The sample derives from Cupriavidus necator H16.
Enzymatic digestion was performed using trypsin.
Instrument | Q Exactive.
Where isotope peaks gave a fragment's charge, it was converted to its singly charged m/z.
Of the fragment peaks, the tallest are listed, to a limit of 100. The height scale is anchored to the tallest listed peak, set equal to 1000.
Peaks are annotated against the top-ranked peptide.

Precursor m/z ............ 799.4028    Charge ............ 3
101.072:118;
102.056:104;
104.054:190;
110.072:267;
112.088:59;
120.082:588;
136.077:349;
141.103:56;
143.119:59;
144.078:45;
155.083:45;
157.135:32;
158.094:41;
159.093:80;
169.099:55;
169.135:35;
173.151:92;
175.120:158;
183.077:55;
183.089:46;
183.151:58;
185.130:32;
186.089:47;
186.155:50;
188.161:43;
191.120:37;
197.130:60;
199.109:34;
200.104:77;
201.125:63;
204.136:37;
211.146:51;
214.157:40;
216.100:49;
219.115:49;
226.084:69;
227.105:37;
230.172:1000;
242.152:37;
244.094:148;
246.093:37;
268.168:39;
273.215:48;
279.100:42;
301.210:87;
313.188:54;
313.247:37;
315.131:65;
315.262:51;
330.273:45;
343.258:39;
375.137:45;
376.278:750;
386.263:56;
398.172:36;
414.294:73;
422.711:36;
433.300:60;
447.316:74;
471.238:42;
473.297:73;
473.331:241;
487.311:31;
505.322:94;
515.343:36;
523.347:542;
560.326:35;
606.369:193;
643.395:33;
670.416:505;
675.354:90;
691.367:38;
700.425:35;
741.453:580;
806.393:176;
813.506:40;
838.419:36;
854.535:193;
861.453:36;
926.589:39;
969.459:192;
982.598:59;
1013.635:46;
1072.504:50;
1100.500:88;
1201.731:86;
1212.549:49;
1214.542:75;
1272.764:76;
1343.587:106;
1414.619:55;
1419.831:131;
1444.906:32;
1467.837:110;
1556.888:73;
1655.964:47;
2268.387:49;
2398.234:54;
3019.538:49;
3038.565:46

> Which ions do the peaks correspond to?
376.278: y_1 +K[+229.1629], 523.347: y_2 +F, 670.416: y_3 +F, 741.453: y_4 +A, 854.535: y_5 +L, 982.598: y_6 +Q, 691.367: b_4, 806.393: b_5 +D, 969.459: b_6 +Y, 1100.500: b_7 +M, 1214.542: b_8 +N, 1343.587: b_9 +E, 1414.619: b_10 +A, 1072.504: a_7, 157.135: internal-LA-CO, 185.130: internal-LA, 191.120: internal-AF-CO, 200.104: internal-AQ, 214.157: internal-QL-CO, 216.100: internal-NE-CO, 219.115: internal-AF, 226.084: internal-NE-H2O, 242.152: internal-QL, 244.094: internal-NE, 246.093: internal-MN, 279.100: internal-DY, 313.188: internal-AQL, 315.131: internal-NEA, 375.137: internal-MNE, 473.297: internal-DK[+229.1629], 560.326: internal-SDK[+229.1629], 675.354: internal-SDK[+229.1629]D, 101.072: Imm-Q, 102.056: Imm-E, 104.054: Imm-M, 120.082: Imm-F, 136.077: Imm-Y, 230.172: tag ion

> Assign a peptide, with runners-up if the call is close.
MSDK[+229.1629]DYMNEAQLAFFK[+229.1629]
Reliability: 99%